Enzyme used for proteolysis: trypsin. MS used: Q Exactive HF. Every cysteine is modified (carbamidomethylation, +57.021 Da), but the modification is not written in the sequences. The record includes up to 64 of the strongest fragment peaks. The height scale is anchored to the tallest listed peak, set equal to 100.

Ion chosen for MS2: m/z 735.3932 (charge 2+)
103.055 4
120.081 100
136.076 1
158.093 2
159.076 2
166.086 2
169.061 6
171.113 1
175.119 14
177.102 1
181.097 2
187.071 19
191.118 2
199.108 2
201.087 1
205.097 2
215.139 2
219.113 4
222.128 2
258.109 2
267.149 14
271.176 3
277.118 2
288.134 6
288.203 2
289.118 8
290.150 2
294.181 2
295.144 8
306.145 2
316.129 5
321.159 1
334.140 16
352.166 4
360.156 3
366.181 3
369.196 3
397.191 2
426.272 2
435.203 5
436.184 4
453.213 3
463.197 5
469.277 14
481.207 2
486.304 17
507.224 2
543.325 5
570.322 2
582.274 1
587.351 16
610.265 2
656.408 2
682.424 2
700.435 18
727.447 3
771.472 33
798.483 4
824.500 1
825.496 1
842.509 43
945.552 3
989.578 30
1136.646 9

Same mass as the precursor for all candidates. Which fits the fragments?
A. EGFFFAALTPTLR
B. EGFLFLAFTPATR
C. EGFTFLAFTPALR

A fits best. Matches among the b and y ions: 12 for A, 4 for B and 5 for C.

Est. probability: 99%
Ions assigned:
120.08  F immonium
158.09  y1-NH3
159.08  a2
169.06  b2-H2O
171.11  TP-CO internal
175.12  y1
177.10  GF-CO internal
181.10  TP-H2O internal
187.07  b2
191.12  FA-CO internal
199.11  TP internal
205.10  GF internal
215.14  LT internal
219.11  FA internal
267.15  FF-CO internal
271.18  y2-NH3
288.20  y2
290.15  FAA internal
295.14  FF internal
306.15  a3
316.13  b3-H2O
334.14  b3
352.17  GFF internal
366.18  FFA internal
453.21  a4
463.20  b4-H2O
469.28  y4-NH3
481.21  b4
486.30  y4
570.32  y5-NH3
587.35  y5
610.27  b5-H2O
682.42  y6-H2O
700.44  y6
771.47  y7
824.50  y8-H2O
825.50  y8-H2O isotope
842.51  y8
989.58  y9
1136.65  y10